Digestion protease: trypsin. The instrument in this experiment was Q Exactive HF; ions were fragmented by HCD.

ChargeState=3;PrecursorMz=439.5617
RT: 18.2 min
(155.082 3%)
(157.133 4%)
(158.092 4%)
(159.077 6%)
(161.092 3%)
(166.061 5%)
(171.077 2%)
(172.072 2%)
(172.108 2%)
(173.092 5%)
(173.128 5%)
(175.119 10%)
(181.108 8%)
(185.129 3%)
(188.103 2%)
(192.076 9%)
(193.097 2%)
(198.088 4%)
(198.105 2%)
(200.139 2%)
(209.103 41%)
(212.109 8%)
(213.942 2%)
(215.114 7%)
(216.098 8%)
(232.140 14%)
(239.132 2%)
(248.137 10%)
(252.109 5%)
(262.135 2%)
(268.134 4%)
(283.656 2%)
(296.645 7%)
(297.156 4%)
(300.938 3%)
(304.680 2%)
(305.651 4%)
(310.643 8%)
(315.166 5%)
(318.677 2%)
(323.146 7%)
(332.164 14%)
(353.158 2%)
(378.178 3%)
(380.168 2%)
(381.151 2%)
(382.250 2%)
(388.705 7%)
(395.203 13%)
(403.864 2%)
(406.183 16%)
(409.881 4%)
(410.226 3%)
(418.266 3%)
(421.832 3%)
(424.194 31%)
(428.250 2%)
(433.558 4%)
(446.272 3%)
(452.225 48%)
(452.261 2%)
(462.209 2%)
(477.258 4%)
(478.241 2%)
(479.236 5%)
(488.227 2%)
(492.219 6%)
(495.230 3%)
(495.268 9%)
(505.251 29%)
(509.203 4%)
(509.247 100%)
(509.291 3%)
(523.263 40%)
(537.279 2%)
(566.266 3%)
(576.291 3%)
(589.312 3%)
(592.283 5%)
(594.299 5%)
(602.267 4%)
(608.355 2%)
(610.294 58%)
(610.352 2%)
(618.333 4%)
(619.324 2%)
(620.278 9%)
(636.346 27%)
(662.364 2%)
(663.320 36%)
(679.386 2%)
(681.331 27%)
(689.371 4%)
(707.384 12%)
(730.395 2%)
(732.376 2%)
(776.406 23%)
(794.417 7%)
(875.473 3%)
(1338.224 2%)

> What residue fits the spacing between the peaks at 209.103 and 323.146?
Gap 114.043: asparagine (N), residue mass 114.043.

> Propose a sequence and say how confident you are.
{"AHNTVLATGGYGR": 0.99}

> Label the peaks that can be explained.
AT-H2O internal (155.082), LA-CO internal (157.133), y1-NH3 (158.092), TG internal (159.077), AT internal (173.092), y1 (175.119), a2 (181.108), LA internal (185.129), NT-CO internal (188.103), NT-H2O internal (198.088), y3^2 (198.105), b2 (209.103), y2-NH3 (215.114), NT internal (216.098), y2 (232.140), HN internal (252.109), b5^2 (262.135), y6-H2O^2 (296.645), NTV-H2O internal (297.156), y6^2 (305.651), NTV internal (315.166), b6^2 (318.677), b3 (323.146), y7-H2O^2 (332.164), HNT internal (353.158), y3-NH3 (378.178), y8-H2O^2 (388.705), y3 (395.203), b4-H2O (406.183), b4 (424.194), NTVL internal (428.250), prec-H2O^3 (433.558), y4 (452.225), y5-NH3 (492.219), a5 (495.268), b5-H2O (505.251), y5 (509.247), b5 (523.263), y6-H2O (592.283), a6 (608.355), y6 (610.294), b6-H2O (618.333), b6-NH3 (619.324), b6 (636.346), y7-H2O (663.320), a7 (679.386), y7 (681.331), b7-H2O (689.371), b7 (707.384), y8-H2O (776.406), y8 (794.417), y9-H2O (875.473)

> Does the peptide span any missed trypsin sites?
There are none.

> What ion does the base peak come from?
You are looking at y5 at m/z 509.247, which corresponds to the last 5 residues (GGYGR), charge 1+.

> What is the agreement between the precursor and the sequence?
0.0 ppm, based on a calculated m/z of 439.5617.